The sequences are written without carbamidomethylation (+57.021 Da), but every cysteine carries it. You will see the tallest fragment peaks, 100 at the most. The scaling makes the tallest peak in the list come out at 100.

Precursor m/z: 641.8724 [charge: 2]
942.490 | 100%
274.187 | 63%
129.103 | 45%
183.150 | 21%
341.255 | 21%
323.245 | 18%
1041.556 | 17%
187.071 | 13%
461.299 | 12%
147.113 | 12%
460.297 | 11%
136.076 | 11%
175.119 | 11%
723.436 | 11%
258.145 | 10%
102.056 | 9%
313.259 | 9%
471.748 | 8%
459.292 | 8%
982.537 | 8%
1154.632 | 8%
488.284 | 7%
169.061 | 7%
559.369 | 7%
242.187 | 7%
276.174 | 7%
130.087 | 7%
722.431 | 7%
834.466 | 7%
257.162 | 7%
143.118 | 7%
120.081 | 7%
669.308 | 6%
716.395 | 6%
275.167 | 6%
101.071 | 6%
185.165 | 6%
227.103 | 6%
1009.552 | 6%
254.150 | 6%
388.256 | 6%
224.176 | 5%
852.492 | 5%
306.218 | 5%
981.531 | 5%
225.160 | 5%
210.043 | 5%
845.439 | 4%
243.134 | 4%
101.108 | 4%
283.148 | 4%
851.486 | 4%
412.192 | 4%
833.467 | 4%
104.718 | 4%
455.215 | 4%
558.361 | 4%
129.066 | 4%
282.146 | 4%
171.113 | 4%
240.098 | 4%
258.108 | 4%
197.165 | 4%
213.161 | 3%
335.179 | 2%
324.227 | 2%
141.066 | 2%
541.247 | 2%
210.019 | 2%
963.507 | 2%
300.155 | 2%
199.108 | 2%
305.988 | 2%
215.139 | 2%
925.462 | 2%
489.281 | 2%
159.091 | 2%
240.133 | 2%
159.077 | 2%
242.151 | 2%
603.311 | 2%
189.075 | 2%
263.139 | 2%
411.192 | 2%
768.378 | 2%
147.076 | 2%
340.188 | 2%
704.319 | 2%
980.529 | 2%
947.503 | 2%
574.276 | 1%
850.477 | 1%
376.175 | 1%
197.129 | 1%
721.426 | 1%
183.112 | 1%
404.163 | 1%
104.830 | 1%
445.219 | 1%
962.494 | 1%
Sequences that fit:
#1 KLVPEIDVDVR: 99%
Molecular formula: C57H99N15O18
Monoisotopic mass: 1281.7293 Da
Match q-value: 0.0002
Protein's organism: Clostridioides difficile
Observed mass: 1281.730 Da
Order taken from the database: K1-L2, V8-D9
Peak labels:
101.108  a1
102.056  immonium E
175.119  y1
185.165  internal-LV-CO
197.129  internal-VP
199.108  internal-PE-CO
213.161  internal-LV
215.139  internal-EI-CO
224.176  b2-H2O
225.160  b2-NH3
227.103  internal-PE
242.187  b2
243.134  internal-EI
257.162  y2-NH3
274.187  y2
313.259  a3
323.245  b3-H2O
324.227  b3-NH3
340.188  internal-PEI
341.255  b3
455.215  internal-PEID
471.748  y8^2
488.284  y4
603.311  y5
669.308  internal-PEIDVD
716.395  y6
845.439  y7
925.462  y8-NH3
942.490  y8
1009.552  b9
1041.556  y9

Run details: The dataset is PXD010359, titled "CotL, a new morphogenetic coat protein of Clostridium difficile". Organism(s): Clostridioides difficile 630. Conditions of this sample: strain: 630; material: spores; extract: total spore proteins, urea 8 M. Digestion of the proteins employed trypsin. Recorded with HCD fragmentation (instrument: Q Exactive HF).